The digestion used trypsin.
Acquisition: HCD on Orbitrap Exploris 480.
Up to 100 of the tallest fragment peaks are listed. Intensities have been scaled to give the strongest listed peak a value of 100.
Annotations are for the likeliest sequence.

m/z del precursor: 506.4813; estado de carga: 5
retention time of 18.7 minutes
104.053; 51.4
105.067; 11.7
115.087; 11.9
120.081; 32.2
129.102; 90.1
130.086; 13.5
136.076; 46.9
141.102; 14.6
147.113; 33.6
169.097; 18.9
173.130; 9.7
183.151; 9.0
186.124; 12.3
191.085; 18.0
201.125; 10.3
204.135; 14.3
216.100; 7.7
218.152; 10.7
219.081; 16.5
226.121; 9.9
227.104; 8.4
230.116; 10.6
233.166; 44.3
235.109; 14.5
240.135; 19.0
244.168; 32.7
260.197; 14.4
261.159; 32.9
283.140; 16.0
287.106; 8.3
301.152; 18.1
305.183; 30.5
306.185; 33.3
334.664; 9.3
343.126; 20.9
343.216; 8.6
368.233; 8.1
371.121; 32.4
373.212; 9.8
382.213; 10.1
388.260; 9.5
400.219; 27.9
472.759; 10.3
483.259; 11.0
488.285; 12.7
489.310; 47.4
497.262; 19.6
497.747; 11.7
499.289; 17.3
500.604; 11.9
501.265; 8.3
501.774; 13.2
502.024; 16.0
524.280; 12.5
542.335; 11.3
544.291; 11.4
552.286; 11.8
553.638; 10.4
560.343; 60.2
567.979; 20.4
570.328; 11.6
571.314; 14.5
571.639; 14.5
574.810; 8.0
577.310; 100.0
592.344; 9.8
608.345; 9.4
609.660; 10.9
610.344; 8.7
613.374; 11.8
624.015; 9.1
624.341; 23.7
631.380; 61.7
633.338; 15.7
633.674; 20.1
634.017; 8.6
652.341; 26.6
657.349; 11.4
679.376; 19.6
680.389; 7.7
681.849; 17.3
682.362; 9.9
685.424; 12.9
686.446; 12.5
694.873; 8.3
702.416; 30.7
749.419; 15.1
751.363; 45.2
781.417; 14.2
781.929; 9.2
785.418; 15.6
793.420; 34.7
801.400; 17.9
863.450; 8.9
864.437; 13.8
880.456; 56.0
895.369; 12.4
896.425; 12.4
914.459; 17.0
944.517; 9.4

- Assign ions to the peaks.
  147.113 = y1 +K; 260.197 = y2 +L; 388.260 = y3 +Q; 489.310 = y4 +T; 560.343 = y5 +A; 631.380 = y6 +A; 702.416 = y7 +A; 301.152 = b3 +DGK; 400.219 = b4 +V; 499.289 = b5 +V; 570.328 = b6 +A; 657.349 = b7 +S; 524.280 = b10++ +KFD; 574.810 = b11++ +T; 624.341 = b12++ +V; 681.849 = b13++ +D; 553.638 = b16+++ +KPA; 577.310 = b17+++ +A; 609.660 = b18+++ +P; 633.338 = b19+++ +A; 129.102 = y1-H2O; 130.086 = y1-NH3; 542.335 = y5-H2O; 613.374 = y6-H2O; 283.140 = b3-H2O; 382.213 = b4-H2O; 785.418 = b15-H2O++; 240.135 = internal PAA; 368.233 = internal KPAA; 120.081 = immonium F; 633.674 = b19+++ isotope

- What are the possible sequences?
  DGKVVASKFDTVDKPAAPAAATQLK 99%

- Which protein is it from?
  S-layer protein (slp, Q6M088, Methanococcus maripaludis), residues 317 to 341.

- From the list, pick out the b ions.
  b3, b4, b5, b6, b7, b10, b11, b12, b13, b16, b17, b18 and b19.